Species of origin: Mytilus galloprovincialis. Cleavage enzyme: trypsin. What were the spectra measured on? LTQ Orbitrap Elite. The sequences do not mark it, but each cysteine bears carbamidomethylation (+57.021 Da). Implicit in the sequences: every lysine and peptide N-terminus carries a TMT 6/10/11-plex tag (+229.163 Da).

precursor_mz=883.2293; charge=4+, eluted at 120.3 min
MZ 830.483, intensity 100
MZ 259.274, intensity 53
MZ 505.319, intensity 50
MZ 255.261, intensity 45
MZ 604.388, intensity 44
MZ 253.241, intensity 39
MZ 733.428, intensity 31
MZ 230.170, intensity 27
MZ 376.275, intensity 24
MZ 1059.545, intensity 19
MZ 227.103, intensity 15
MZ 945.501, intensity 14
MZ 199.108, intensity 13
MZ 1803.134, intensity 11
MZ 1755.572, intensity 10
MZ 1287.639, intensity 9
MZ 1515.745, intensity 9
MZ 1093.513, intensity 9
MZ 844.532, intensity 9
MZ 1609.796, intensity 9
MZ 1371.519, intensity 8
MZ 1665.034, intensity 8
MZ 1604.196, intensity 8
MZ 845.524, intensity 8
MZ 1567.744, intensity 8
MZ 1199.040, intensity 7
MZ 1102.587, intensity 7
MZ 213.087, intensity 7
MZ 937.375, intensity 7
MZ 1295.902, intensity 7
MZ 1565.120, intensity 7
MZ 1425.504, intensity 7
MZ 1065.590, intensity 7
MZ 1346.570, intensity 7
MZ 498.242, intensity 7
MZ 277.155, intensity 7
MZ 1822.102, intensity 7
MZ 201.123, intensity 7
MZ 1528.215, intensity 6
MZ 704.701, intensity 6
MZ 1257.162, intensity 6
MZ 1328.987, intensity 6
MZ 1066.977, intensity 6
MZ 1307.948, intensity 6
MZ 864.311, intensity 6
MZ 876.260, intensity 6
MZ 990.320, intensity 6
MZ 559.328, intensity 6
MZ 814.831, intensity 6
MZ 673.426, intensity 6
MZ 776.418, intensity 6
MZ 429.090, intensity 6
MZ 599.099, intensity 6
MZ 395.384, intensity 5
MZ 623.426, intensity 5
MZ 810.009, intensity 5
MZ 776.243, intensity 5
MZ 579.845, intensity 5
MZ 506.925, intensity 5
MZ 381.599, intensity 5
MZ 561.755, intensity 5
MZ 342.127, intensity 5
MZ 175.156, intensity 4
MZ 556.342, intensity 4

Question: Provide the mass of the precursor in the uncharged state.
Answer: Neutral mass: 3528.888 Da; formula: (m/z − 1.00728) × 4.

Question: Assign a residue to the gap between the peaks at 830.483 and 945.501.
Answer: The residue matching the gap of 115.018 is aspartate (D), residue mass 115.027.

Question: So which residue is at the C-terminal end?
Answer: K = lysine.

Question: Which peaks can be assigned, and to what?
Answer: 376.275 [y1+], 505.319 [y2+], 604.388 [y3+], 733.428 [y4+], 830.483 [y5+], 945.501 [y6+], 1059.545 [y7+], 1287.639 [y9+], 1515.745 [y11+], 844.532 [b3+], 1065.590 [b12++], 342.127 [int DPE], 230.170 [tag ion]

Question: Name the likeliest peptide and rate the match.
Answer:
1) EKQPETKEEEVDIDLNDPEVEK 99%

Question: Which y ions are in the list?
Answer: y1, y2, y3, y4, y5, y6, y7, y9 and y11.

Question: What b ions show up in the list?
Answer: b3 and b12.